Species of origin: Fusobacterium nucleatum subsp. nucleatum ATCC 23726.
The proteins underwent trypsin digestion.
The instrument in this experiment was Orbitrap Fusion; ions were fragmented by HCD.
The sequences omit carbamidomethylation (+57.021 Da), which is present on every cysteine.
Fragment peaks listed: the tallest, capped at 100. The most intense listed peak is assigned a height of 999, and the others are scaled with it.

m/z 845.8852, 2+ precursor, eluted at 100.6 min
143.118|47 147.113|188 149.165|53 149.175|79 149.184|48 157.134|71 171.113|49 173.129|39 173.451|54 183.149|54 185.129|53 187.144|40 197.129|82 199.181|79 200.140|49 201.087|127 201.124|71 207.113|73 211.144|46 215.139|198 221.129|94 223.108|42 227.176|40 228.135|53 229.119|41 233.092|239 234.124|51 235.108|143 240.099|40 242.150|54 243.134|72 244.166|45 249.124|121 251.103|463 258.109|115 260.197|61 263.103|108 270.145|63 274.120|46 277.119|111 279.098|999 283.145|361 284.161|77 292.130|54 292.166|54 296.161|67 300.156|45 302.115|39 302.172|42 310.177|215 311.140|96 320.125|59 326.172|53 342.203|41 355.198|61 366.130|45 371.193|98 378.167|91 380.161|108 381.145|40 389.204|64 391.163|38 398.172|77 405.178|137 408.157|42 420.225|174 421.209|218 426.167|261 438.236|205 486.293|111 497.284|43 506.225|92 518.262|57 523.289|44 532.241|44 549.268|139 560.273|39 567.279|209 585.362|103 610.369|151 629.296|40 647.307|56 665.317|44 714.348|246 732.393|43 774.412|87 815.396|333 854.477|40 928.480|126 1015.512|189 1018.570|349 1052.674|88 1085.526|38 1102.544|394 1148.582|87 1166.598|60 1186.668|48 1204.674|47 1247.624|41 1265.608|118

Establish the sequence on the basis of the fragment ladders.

With a charge of 2+, the precursor at m/z 845.8852 amounts to 1689.756 Da as a neutral molecule.

y ladder (C-terminus first), start = water + proton (19.018):
y1 147.113: +128.095 = K
y2 310.177: +163.064 = Y
y3 438.236: +128.059 = Q
y4 567.279: +129.043 = E
y5 714.348: +147.069 = F
y6 815.396: +101.048 = T
y7 928.480: +113.084 = L/I
y8 1015.512: +87.032 = S
y9 1102.544: +87.032 = S
y10 1265.608: +163.064 = Y
Last y ion to MH+: 425.16 = unidentified residues

From the N-terminus, the b series, with one proton (1.007) as its origin:
b2 279.098: +278.091 = perhaps D + Y, or F + M, or M + M(+15.99) (order unknown)
b3 426.167: +147.069 = F

Reading, N- to C-terminus: {278.091}FYSSLTFEQYK (unresolved stretches are given as masses). Any L could be I.

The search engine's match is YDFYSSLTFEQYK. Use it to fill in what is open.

278.091: YD, 278.090 by calculation
Total: 1689.756 Da calculated, 1689.756 Da from the precursor.

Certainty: near certain, 99%
Peak identities: y1+ +K at 147.113, y2+ +Y at 310.177, y3+ +Q at 438.236, y4+ +E at 567.279, y5+ +F at 714.348, y6+ +T at 815.396, y7+ +L at 928.480, y8+ +S at 1015.512, y9+ +S at 1102.544, y10+ +Y at 1265.608, b2+ +YD at 279.098, b3+ +F at 426.167, y2-H2O+ at 292.166, y3-H2O+ at 420.225, y3-NH3+ at 421.209, y4-H2O+ at 549.268, y9-NH3+ at 1085.526, b3-H2O+ at 408.157, a2+ at 251.103, a3+ at 398.172, int. SL-CO at 173.129, int. LT-CO at 187.144, int. LT-H2O at 197.129, int. SL at 201.124, int. LT at 215.139, int. TF-CO at 221.129, int. DF-CO at 235.108, int. EQ-H2O at 240.099, int. TF at 249.124, int. EQ at 258.109, int. DF at 263.103, int. FE at 277.119, int. FY-CO at 283.145, int. SLT-H2O at 284.161, int. QY at 292.130, int. SLT at 302.172, int. FY at 311.140, int. TFE at 378.167, int. SSLT at 389.204, int. FEQ at 405.178, int. TFEQ at 506.225